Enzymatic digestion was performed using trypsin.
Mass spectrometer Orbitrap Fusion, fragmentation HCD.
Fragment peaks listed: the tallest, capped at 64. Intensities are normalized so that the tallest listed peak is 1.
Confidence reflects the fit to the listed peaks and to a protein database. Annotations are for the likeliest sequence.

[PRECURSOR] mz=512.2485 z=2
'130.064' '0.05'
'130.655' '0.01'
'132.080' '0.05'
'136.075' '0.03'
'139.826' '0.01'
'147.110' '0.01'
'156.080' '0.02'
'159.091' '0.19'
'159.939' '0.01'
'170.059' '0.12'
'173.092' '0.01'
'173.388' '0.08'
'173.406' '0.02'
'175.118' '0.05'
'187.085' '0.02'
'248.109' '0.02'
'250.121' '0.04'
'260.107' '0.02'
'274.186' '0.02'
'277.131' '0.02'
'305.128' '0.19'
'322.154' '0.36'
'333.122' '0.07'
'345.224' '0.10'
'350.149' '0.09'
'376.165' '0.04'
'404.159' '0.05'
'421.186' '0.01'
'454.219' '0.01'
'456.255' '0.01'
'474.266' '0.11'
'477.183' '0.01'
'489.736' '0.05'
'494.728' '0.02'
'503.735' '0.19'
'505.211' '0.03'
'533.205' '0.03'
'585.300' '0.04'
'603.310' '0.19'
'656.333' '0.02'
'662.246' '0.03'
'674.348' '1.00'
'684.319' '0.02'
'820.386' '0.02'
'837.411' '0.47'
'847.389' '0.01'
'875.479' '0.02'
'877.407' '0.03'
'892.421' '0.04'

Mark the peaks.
{"136.08": "immonium Y", "159.09": "immonium W", "175.12": "y1", "274.19": "y2", "322.15": "a2", "345.22": "y3", "350.15": "b2", "421.19": "b3", "456.26": "y4-H2O", "474.27": "y4", "503.74": "precursor-NH3^2", "585.30": "y5-H2O", "603.31": "y5", "656.33": "y6-H2O", "674.35": "y6", "820.39": "y7-NH3", "837.41": "y7"}

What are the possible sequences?
1. WYAEEAVR (0.99)

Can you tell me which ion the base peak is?
The peak at m/z 674.348 is assigned to y6, which represents the last 6 residues (AEEAVR), charge 1+.

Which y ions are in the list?
y1, y2, y3, y4, y5, y6 and y7.

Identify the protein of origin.
Succinate-semialdehyde dehydrogenase [NADP(+)] GabD (gabD1, A0A0D8FW00), residues 119 to 126.